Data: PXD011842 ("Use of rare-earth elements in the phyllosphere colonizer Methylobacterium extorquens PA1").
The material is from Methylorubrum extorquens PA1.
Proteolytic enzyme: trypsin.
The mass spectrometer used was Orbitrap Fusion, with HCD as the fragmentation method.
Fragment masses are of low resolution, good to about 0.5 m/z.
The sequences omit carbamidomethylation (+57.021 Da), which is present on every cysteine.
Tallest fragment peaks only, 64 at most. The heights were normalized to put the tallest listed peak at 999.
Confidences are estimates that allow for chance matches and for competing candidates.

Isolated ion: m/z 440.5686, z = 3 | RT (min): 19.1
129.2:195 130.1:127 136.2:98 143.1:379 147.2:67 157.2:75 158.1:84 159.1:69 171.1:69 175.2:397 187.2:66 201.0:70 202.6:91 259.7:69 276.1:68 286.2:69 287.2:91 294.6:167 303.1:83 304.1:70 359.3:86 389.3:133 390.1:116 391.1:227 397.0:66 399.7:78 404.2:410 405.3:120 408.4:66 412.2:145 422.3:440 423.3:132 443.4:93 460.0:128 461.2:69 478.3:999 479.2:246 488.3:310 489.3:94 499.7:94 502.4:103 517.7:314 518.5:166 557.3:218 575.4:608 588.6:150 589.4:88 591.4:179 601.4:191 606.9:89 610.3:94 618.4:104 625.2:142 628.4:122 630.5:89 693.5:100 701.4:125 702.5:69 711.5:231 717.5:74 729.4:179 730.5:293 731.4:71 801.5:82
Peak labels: 175.2: y1, 391.1: y3, 478.3: y4, 591.4: y5, 517.7: y9²⁺, 575.4: y10²⁺, 625.2: y11²⁺, 171.1: b2, 628.4: b6, 729.4: b7, 157.2: y1-H2O, 287.2: y2-NH3, 143.1: a2, 479.2: y4 M+1
Sequence: AVDRVSTISSER - firm
Mods: none
Elemental formula: C53H94N18O21
Precursor mass error: -0.1 ppm
Bonds covered: 8 of 11
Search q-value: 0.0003
Observed mass: 1318.684 Da